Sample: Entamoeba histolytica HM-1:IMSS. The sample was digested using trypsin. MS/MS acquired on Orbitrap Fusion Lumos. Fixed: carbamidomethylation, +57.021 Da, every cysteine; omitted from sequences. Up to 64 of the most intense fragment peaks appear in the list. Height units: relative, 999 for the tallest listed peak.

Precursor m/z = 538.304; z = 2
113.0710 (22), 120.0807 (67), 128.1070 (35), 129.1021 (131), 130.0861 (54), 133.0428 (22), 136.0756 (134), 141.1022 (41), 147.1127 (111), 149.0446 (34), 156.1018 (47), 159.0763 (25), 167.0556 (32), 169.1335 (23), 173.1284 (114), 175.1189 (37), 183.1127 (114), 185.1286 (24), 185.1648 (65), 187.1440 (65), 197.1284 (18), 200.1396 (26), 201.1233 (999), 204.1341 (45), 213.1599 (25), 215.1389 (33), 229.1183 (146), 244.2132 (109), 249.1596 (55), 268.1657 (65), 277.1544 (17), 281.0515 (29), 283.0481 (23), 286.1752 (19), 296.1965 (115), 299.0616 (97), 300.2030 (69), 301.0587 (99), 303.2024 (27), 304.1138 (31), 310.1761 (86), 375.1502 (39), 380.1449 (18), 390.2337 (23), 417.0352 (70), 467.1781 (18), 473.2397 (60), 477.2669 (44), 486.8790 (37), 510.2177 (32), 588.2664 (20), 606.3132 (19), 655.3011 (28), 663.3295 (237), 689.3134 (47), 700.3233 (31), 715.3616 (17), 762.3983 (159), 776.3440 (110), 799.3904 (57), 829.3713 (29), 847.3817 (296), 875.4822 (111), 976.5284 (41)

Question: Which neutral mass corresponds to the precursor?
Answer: That works out to 1074.593 Da: (m/z − 1.00728) × 2.

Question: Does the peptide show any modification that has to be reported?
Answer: No, none.

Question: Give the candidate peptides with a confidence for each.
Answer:
  VTLVGESSVGK (prob. 0.99)

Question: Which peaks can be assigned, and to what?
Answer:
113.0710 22 n/a
120.0807 67 n/a
128.1070 35 n/a
129.1021 131 y1-H2O
130.0861 54 y1-NH3
133.0428 22 n/a
136.0756 134 n/a
141.1022 41 n/a
147.1127 111 y1
149.0446 34 n/a
156.1018 47 n/a
159.0763 25 n/a
167.0556 32 n/a
169.1335 23 n/a
173.1284 114 a2
175.1189 37 n/a
183.1127 114 b2-H2O
185.1286 24 n/a
185.1648 65 int LV-CO
187.1440 65 int TL-CO
197.1284 18 int TL-H2O
200.1396 26 n/a
201.1233 999 b2
204.1341 45 y2
213.1599 25 int LV
215.1389 33 int TL
229.1183 146 n/a
244.2132 109 n/a
249.1596 55 n/a
268.1657 65 n/a
277.1544 17 n/a
281.0515 29 n/a
283.0481 23 n/a
286.1752 19 y3-NH3
296.1965 115 b3-H2O
299.0616 97 n/a
300.2030 69 n/a
301.0587 99 n/a
303.2024 27 y3
304.1138 31 int ESS
310.1761 86 n/a
375.1502 39 n/a
380.1449 18 n/a
390.2337 23 y4
417.0352 70 n/a
467.1781 18 n/a
473.2397 60 n/a
477.2669 44 y5
486.8790 37 n/a
510.2177 32 n/a
588.2664 20 n/a
606.3132 19 y6
655.3011 28 n/a
663.3295 237 y7
689.3134 47 n/a
700.3233 31 n/a
715.3616 17 n/a
762.3983 159 y8
776.3440 110 n/a
799.3904 57 n/a
829.3713 29 n/a
847.3817 296 n/a
875.4822 111 y9
976.5284 41 y10
Likely co-fragmented peptide: DIASTDYYK, charge 2, m/z 538.25; its peaks: b2 229.1183, y2 310.1761, y3 473.2397, y4 588.2664, y5 689.3134, y6 776.3440, y7 847.3817